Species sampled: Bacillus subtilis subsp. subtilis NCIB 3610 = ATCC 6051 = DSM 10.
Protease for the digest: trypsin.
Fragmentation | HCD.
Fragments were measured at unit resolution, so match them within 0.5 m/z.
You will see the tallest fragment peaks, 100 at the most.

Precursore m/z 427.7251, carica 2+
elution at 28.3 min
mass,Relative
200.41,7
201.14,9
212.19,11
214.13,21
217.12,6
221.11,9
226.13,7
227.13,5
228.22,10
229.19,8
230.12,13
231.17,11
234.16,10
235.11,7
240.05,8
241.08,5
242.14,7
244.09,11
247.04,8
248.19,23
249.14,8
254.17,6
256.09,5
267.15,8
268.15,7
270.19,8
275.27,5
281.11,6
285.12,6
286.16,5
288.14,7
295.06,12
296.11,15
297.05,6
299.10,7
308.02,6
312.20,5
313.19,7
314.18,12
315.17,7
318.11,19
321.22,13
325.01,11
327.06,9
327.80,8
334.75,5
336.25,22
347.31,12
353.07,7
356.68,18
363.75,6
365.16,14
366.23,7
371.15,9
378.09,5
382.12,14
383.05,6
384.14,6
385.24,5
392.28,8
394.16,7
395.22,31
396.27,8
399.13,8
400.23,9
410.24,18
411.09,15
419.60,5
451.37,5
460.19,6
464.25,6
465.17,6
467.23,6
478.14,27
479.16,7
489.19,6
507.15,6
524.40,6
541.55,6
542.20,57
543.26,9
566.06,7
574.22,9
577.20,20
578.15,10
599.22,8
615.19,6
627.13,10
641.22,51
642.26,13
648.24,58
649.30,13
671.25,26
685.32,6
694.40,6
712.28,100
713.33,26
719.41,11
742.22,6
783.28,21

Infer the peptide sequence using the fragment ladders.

Precursor neutral mass is 853.436 Da (m/z 427.7251, charge state 2+).

Series: y; read from: C-terminus; start: water plus a proton (19.018):
y2 248.19: +229.17 = a gap consistent with D + N, or K/Q + T
y3 395.22: +147.03 = F
y4 542.20: +146.98 = perhaps F, or M(+15.99)
y5 641.22: +99.02 = V
y6 712.28: +71.06 = A
y7 783.28: +71.00 = A
Gap between the last y ion and the whole peptide (MH+): 71.16 = A

b series, read from the N-terminus, beginning at a proton (1.007):
b? 214.13: +213.12 = a gap consistent with G + R, or N + V
b? 313.19: +99.06 = V
b? 460.19: +147.00 = perhaps F, or M(+15.99)
From the final b ion to the full peptide (MH+, water subtracted): 376.24 = residues not identified by this step

Combined: AAAV<147.00>F<229.17>. These steps give only the mass of each gap.

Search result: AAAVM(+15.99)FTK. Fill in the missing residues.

M(+15.99) weighs 147.035, for the gap of 147.00.
TK weighs 229.143, for the gap of 229.17.
Its calculated mass is 853.437 Da, and the precursor gives 853.436.

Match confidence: firm, 99%
Peak assignments:
m/z 248.19: y2
m/z 395.22: y3
m/z 542.20: y4
m/z 641.22: y5
m/z 321.22: y5++
m/z 712.28: y6
m/z 356.68: y6++
m/z 783.28: y7
m/z 392.28: y7++
m/z 214.13: b3
m/z 313.19: b4
m/z 460.19: b5
m/z 230.12: y2-H2O
m/z 694.40: y6-H2O
m/z 295.06: b4-H2O
m/z 396.27: y3 isotope
m/z 543.26: y4 isotope
m/z 642.26: y5 isotope
m/z 713.33: y6 isotope